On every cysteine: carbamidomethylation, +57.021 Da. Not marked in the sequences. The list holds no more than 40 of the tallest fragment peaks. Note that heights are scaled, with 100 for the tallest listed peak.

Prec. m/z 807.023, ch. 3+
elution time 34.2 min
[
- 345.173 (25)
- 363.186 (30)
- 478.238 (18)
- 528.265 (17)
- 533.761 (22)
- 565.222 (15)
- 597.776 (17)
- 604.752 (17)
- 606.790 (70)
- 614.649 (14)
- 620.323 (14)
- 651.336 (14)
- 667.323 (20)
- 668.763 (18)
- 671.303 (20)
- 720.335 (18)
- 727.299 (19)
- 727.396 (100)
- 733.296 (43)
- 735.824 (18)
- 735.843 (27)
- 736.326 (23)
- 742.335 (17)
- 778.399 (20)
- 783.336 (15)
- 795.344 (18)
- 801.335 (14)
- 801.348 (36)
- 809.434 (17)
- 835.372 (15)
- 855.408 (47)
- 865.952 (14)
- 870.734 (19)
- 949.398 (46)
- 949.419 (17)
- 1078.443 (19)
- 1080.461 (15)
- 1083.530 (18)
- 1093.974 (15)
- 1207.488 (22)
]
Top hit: EKPEEEIVEEEENDEDIESK (near certain)
Modified residues: none; Share of listed intensity explained: 49%; Cleavages seen: 10 of 19; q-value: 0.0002; Protein: 30S ribosomal protein S7 (NEF87_001569, A0ABY6HS41); Species: Candidatus Lokiarchaeum; Neutral mass: 2418.047 Da; Order not fixed by the main ion series: E1-E6, E15-I17, E18-K20
Fragment ions: [(345.173, "y3-H2O"), (363.186, "y3"), (597.776, "b10-H2O^2+"), (606.790, "b10^2+"), (668.763, "y11^2+"), (671.303, "b11^2+"), (720.335, "y6"), (733.296, "y12^2+"), (735.824, "b12^2+"), (736.326, "b12^2+ M+1"), (742.335, "b6"), (801.348, "prec-NH3^3+"), (835.372, "y7"), (855.408, "b7"), (949.419, "y8"), (1078.443, "y9"), (1083.530, "b9"), (1207.488, "y10")]

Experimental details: Sample source (organism): Candidatus Lokiarchaeum ossiferum. Sample conditions: material: formaldehyde-crosslinked cell lysate; treatment: anti-Lokiactin antibody pull-down; extract: immunoprecipitation, on-bead digest. enzyme=trypsin. Instrument for these spectra: timsTOF HT.